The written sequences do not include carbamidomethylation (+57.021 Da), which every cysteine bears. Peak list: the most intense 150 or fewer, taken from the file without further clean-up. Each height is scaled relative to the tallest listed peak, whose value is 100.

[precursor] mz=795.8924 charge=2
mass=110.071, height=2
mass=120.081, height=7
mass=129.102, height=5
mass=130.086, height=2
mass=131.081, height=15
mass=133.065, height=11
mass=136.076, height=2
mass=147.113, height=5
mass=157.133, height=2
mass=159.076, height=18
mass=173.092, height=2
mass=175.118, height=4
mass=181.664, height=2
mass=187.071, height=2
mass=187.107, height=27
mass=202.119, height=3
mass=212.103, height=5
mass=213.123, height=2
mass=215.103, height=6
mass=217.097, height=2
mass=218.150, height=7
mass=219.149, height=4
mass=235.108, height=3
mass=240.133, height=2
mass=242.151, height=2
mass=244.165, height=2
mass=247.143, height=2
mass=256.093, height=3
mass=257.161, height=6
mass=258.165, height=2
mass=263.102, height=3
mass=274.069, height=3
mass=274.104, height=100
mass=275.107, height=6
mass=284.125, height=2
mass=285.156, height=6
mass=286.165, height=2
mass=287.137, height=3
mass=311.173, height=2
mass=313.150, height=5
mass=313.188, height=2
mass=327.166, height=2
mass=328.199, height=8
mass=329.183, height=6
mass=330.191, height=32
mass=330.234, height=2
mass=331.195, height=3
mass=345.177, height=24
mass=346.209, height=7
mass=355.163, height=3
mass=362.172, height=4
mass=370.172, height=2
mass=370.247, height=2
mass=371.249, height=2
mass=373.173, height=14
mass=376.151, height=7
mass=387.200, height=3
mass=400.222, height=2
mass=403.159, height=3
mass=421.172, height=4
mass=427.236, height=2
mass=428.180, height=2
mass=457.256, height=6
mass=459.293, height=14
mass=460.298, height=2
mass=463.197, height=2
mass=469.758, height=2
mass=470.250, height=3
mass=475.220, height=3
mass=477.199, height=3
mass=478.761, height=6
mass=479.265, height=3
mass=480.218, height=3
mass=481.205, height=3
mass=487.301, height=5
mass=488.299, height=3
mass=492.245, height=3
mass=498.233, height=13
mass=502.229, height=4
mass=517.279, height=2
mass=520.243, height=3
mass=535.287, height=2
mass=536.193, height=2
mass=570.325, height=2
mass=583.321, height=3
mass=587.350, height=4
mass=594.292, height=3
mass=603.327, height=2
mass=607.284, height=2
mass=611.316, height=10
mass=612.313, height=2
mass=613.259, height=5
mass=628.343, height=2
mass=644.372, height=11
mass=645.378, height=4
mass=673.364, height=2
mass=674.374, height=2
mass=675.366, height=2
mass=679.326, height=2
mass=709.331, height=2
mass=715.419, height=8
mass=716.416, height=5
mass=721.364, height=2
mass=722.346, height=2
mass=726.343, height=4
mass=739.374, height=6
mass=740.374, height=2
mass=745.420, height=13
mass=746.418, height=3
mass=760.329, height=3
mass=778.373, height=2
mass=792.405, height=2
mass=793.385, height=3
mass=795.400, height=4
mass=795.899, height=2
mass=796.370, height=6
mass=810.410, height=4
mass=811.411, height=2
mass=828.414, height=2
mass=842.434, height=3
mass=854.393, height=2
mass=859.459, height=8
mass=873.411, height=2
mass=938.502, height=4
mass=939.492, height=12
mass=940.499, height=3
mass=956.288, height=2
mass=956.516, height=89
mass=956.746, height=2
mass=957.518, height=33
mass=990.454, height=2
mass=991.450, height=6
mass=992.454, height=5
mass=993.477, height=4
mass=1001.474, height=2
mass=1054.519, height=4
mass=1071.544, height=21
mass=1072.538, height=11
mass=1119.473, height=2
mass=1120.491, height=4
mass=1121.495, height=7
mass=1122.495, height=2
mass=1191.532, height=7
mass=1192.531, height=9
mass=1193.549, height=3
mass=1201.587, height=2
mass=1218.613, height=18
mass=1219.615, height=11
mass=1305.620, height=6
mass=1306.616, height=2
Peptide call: SADVFDPNTGQIQAK
How sure: firm, 99%
PTMs: none; Intensity explained: 67%; Cleavages seen: 13 of 14; Protein: methylmalonate-semialdehyde dehydrogenase (CoA acylating) (mmsA, O53816); Observed mass: 1589.770 Da
Peak identities:
y1 +K	147.113
y2 +A	218.150
y3 +Q	346.209
y4 +I	459.293
y5 +Q	587.350
y6 +G	644.372
y7 +T	745.420
y8 +N	859.459
y9 +P	956.516
y9^2	478.761
y10 +D	1071.544
y11 +F	1218.613
b2 +SA	159.076
b3 +D	274.104
b4 +V	373.173
b5 +F	520.243
y1-H2O	129.102
y1-NH3	130.086
y3-H2O	328.199
y3-NH3	329.183
y5-NH3	570.325
y8-NH3	842.434
y9-H2O	938.502
y9-NH3	939.492
y9-H2O^2	469.758
y9-NH3^2	470.250
y10-NH3	1054.519
y11-NH3	1201.587
b3-H2O	256.093
b4-H2O	355.163
b5-H2O	502.229
a2	131.081
a4	345.177
a5	492.245
internal-AD	187.071
internal-DV-CO	187.107
internal-PN	212.103
internal-DV	215.103
internal-VF-CO	219.149
internal-FD-CO	235.108
internal-QI	242.151
internal-VF	247.143
internal-FD	263.102
internal-TGQ	287.137
internal-PNT	313.150
internal-IQA	313.188
internal-DVF	362.172
internal-PNTG	370.172
internal-TGQI	400.222
internal-DPNT	428.180
internal-DVFD	477.199
internal-PNTGQ	498.233
internal-PNTGQI	611.316
imm F	120.081
b3+i	275.107
y4+i	460.298
y9^2+i	479.265
y6+i	645.378
y7+i	746.418
y9-NH3+i	940.499
y9+i	957.518
y10+i	1072.538
y11+i	1219.615
Likely co-fragmented peptide: GGGILAESDDADAVAAR [z=2] - y1 175.118, b4 285.156, y5 487.301, y7 673.364, y10 990.454

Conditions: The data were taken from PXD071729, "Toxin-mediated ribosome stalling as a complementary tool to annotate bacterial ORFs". In terms of species, the sample is from Mycobacterium tuberculosis H37Rv. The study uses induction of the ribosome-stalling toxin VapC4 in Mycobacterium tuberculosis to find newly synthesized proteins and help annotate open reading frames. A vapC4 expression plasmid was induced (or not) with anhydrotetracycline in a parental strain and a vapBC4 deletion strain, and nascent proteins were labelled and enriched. The proteins had been digested by trypsin. Data were collected on Orbitrap Eclipse.